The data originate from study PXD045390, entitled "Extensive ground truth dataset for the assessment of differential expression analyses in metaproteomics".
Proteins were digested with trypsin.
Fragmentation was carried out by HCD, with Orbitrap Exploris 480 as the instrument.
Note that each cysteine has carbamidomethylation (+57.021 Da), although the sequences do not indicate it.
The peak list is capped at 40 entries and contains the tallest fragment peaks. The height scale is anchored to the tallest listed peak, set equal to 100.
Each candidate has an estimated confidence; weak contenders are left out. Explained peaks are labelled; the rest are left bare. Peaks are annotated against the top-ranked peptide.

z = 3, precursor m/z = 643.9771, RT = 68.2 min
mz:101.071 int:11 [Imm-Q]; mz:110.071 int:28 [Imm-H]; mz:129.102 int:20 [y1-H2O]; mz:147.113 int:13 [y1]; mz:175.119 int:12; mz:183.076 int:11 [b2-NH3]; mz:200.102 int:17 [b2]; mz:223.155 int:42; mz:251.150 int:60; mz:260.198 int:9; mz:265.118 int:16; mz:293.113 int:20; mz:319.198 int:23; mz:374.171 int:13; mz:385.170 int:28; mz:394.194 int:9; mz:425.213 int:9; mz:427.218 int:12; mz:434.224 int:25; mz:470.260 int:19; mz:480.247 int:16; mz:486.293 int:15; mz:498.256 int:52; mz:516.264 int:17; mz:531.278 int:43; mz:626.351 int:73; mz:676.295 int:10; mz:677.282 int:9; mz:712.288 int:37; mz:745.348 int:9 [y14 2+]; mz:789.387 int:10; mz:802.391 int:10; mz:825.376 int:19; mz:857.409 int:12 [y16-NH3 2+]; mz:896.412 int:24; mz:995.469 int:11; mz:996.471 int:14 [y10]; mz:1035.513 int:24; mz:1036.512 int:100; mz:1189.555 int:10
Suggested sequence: AQQIIDQHGSSLFGDGEK (tentative)